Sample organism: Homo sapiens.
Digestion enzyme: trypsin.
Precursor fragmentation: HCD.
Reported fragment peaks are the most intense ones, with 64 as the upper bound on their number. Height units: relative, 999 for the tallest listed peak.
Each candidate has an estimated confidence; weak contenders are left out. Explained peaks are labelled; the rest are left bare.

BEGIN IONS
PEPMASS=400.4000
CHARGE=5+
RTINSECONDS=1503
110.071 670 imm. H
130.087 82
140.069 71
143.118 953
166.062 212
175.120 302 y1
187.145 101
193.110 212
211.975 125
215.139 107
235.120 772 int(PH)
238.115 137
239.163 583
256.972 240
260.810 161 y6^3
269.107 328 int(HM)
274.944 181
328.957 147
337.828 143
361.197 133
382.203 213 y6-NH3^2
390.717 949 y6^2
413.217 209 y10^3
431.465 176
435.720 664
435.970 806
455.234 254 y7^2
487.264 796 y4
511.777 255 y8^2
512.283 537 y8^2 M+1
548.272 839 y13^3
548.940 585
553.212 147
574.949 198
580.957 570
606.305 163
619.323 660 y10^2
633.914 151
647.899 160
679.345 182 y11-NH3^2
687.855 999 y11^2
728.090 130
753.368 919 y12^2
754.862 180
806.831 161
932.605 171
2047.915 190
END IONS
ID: SGLPHMHSQLEHRPSQR as its M+1 isotope
Estimated confidence: probable, 90%
Modifications: none | Molecular formula: C83H133N31O25S | Calculated mass: 1995.9810 Da | Share of listed intensity explained: 53% | Species: Homo sapiens | Observed mass: 1996.964 Da (M+1 peak)